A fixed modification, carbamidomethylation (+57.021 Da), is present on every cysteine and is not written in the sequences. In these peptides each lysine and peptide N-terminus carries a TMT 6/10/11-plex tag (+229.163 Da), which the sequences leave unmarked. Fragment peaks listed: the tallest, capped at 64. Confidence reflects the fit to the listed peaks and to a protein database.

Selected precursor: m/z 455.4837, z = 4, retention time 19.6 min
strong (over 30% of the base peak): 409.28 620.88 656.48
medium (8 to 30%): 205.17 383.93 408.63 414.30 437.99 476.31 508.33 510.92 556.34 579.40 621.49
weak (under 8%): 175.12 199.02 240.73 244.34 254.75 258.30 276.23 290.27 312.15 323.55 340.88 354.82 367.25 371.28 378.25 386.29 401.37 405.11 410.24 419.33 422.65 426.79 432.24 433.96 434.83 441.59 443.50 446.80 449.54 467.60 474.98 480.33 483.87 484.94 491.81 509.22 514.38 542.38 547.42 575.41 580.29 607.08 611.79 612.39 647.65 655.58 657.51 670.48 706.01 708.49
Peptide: HLVEENCEAVPHR (confidence 99%)
PTMs: only the fixed ones
Elemental formula: C74[13C]4H124N23[15N]O24S
Theoretical neutral mass: 1817.9046 Da
Explained intensity: 68%
Cleavages seen: 8 of 12
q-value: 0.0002
Protein: Protein arginine N-methyltransferase 7 (PRMT7, Q9NVM4)
Residues: 165-177
Organism: Homo sapiens
Interpreted peaks:
205.17 y3++
240.73 b2++
312.15 y2
367.25 b1
409.28 y3
410.24 y3 isotope
414.30 y10+++
434.83 y7++
476.31 b6++
480.33 b2
491.81 y8++
508.33 y4
509.22 y4 isotope
556.34 b7++ or y9++
579.40 y5 or b3
620.88 y10++ or b8++
656.48 b9++
706.01 b10++

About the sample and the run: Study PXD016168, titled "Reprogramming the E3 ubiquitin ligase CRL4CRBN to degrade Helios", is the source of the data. Species of origin: Homo sapiens. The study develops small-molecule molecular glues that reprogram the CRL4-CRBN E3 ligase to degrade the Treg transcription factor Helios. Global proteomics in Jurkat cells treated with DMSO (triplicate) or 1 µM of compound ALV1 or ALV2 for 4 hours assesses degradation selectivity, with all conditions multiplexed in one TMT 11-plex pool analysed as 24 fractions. Sample details: run type: fraction series; strain: Jurkat; material: cells; health: T-cell acute lymphoblastic leukemia cell line; time: 4 hours; tmt channels: vehicle (DMSO) x3, ALV1 1 µM, ALV2 1 µM; fraction: 18. Proteins were proteolysed with trypsin. Recorded with CID fragmentation (instrument: Orbitrap Fusion Lumos). Fragments were measured at unit resolution, so match them within 0.5 m/z.